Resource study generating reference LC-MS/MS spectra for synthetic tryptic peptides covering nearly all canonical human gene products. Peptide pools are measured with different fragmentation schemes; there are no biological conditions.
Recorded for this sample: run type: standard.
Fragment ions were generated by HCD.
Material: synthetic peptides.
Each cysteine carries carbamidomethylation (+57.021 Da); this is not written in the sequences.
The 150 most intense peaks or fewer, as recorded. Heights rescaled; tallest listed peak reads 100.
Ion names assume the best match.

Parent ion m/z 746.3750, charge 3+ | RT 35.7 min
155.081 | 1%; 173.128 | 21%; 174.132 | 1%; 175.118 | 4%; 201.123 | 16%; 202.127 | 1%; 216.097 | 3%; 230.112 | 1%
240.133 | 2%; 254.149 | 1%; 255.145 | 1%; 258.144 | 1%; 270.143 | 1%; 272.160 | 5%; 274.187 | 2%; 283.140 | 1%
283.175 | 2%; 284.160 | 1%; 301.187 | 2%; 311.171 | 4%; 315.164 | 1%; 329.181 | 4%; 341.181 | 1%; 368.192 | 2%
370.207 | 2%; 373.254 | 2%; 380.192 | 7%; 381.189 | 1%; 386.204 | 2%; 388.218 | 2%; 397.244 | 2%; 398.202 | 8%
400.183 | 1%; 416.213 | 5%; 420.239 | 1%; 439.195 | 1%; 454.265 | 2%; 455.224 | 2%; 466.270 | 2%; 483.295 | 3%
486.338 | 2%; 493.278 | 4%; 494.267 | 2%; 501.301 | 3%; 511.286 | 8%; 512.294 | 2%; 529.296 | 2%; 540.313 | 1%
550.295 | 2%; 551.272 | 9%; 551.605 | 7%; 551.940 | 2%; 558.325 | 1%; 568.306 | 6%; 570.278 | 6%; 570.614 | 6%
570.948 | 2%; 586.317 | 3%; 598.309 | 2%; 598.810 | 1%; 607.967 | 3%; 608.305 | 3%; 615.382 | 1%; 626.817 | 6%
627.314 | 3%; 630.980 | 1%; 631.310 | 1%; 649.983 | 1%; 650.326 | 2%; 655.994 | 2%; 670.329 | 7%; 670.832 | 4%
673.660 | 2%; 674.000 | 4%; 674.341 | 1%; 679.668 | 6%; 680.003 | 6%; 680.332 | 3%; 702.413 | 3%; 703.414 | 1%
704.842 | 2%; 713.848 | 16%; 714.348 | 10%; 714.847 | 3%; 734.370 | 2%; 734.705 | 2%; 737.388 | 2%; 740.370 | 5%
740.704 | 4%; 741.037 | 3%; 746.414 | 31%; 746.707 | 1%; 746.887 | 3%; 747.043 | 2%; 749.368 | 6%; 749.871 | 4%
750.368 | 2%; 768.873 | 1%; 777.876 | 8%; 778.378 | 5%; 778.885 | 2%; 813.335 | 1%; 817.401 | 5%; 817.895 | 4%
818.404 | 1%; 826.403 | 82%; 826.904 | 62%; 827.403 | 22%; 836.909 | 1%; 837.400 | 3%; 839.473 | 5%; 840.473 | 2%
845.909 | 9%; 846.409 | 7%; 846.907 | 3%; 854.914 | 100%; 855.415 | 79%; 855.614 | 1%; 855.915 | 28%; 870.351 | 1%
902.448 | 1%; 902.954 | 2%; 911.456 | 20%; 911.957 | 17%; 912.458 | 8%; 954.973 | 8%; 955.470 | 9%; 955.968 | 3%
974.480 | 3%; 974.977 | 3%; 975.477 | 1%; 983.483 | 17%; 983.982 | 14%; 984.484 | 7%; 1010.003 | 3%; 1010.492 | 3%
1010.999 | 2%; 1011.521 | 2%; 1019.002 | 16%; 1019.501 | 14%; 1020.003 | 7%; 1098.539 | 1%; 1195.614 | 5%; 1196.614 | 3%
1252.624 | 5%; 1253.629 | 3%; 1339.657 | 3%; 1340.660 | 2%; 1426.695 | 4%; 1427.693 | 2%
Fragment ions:
| m/z | ion |
|---|---|
| 175.118 | y1 +R |
| 274.187 | y2 +V |
| 373.254 | y3 +V |
| 486.338 | y4 +L |
| 615.382 | y5 +E |
| 702.413 | y6 +S |
| 839.473 | y7 +H |
| 420.239 | y7^2+ |
| 1011.521 | y9 +GD |
| 1195.614 | y11 +PS |
| 598.309 | y11^2+ |
| 1252.624 | y12 +G |
| 626.817 | y12^2+ |
| 1339.657 | y13 +S |
| 670.329 | y13^2+ |
| 1426.695 | y14 +S |
| 713.848 | y14^2+ |
| 749.368 | y15^2+ +A |
| 777.876 | y16^2+ +G |
| 826.403 | y17^2+ +P |
| 854.914 | y18^2+ +G |
| 911.456 | y19^2+ +L |
| 954.973 | y20^2+ +S |
| 983.483 | y21^2+ +G |
| 655.994 | y21^3+ |
| 1019.002 | y22^2+ +A |
| 679.668 | y22^3+ |
| 201.123 | b2 +SL |
| 272.160 | b3 +A |
| 329.181 | b4 +G |
| 416.213 | b5 +S |
| 529.296 | b6 +L |
| 586.317 | b7 +G |
| 704.842 | y14-H2O^2+ |
| 768.873 | y16-H2O^2+ |
| 817.401 | y17-H2O^2+ |
| 845.909 | y18-H2O^2+ |
| 902.448 | y19-H2O^2+ |
| 974.480 | y21-H2O^2+ |
| 1010.003 | y22-H2O^2+ |
| 254.149 | b3-H2O |
| 311.171 | b4-H2O |
| 398.202 | b5-H2O |
| 511.286 | b6-H2O |
| 568.306 | b7-H2O |
| 173.128 | a2 |
| 301.187 | a4 |
| 388.218 | a5 |
| 501.301 | a6 |
| 558.325 | a7 |
| 740.370 | prec-H2O^3+ |
| 155.081 | int GP |
| 216.097 | int AGS |
| 240.133 | int GSL-H2O |
| 258.144 | int GSL |
| 283.140 | int GPGA |
| 315.164 | int GSLG |
| 400.183 | int PGASS |
| 174.132 | a2 isotope |
| 202.127 | b2 isotope |
| 512.294 | b6-H2O isotope |
| 598.810 | y11^2+ isotope |
| 627.314 | y12^2+ isotope |
| 670.832 | y13^2+ isotope |
| 680.003 | y22^3+ isotope |
| 680.332 | y22^3+ 2nd isotope |
| 703.414 | y6 isotope |
| 714.348 | y14^2+ isotope |
| 714.847 | y14^2+ 2nd isotope |
| 740.704 | prec-H2O^3+ isotope |
| 741.037 | prec-H2O^3+ 2nd isotope |
| 749.871 | y15^2+ isotope |
| 750.368 | y15^2+ 2nd isotope |
| 778.378 | y16^2+ isotope |
| 778.885 | y16^2+ 2nd isotope |
| 817.895 | y17-H2O^2+ isotope |
| 818.404 | y17-H2O^2+ 2nd isotope |
| 826.904 | y17^2+ isotope |
| 827.403 | y17^2+ 2nd isotope |
| 840.473 | y7 isotope |
| 846.409 | y18-H2O^2+ isotope |
| 846.907 | y18-H2O^2+ 2nd isotope |
| 855.415 | y18^2+ isotope |
| 855.915 | y18^2+ 2nd isotope |
| 902.954 | y19-H2O^2+ isotope |
| 911.957 | y19^2+ isotope |
| 912.458 | y19^2+ 2nd isotope |
| 955.470 | y20^2+ isotope |
| 955.968 | y20^2+ 2nd isotope |
| 974.977 | y21-H2O^2+ isotope |
| 975.477 | y21-H2O^2+ 2nd isotope |
| 983.982 | y21^2+ isotope |
| 984.484 | y21^2+ 2nd isotope |
| 1019.501 | y22^2+ isotope |
| 1020.003 | y22^2+ 2nd isotope |
| 1196.614 | y11 isotope |
| 1253.629 | y12 isotope |
| 1340.660 | y13 isotope |
| 1427.693 | y14 isotope |
Ranking:
1) SLAGSLGPGASSGPSGDHSELVVR (confidence 99%)
PTMs: none
Formula: C93H153N29O35
Error: -2.3 ppm
Order not shown by the fragments: S1-L2, P14-S15, G16-D17